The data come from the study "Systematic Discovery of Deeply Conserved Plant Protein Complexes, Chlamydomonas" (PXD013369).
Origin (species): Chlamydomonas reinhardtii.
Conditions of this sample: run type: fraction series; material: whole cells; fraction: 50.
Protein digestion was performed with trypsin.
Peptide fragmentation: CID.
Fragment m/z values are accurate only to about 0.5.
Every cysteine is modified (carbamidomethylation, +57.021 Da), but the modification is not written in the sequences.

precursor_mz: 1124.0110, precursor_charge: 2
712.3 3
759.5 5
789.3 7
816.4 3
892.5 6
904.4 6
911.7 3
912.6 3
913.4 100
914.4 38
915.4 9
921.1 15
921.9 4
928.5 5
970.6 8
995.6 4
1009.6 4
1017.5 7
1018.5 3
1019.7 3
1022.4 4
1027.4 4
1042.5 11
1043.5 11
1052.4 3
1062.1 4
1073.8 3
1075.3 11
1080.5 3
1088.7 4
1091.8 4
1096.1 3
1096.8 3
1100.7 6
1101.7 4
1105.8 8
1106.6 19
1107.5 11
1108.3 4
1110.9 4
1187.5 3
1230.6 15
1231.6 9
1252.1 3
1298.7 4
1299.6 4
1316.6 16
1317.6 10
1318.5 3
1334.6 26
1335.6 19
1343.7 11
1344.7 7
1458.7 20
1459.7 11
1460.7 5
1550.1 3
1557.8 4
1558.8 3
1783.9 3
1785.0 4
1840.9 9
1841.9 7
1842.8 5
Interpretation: CFVGPEVDLTSEPGPQQCAR
Match confidence: high
Not ruled out: n/a
Elemental formula: C94H147N27O33S2
Monoisotopic mass: 2246.0096 Da
Taxon: Chlamydomonas reinhardtii
Neutral mass: 2246.007 Da
Explained peaks:
y(6) 759.5
b(7) 789.3
y(7) 816.4
y(16)²⁺ 892.5
b(8) 904.4
y(8) 913.4
y(8)+i 914.4
y(17)²⁺ 921.1
y(18)²⁺ 970.6
b(9) 1017.5
b(9)+i 1018.5
y(9) 1042.5
y(11) 1230.6
y(11)+i 1231.6
b(12)-H2O 1316.6
b(12)-H2O+i 1317.6
b(12) 1334.6
b(12)+i 1335.6
y(12) 1343.7
y(12)+i 1344.7
y(13) 1458.7
y(13)+i 1459.7
y(16) 1783.9
y(16)+i 1785.0
y(17) 1840.9
b(17) 1841.9
b(17)+i 1842.8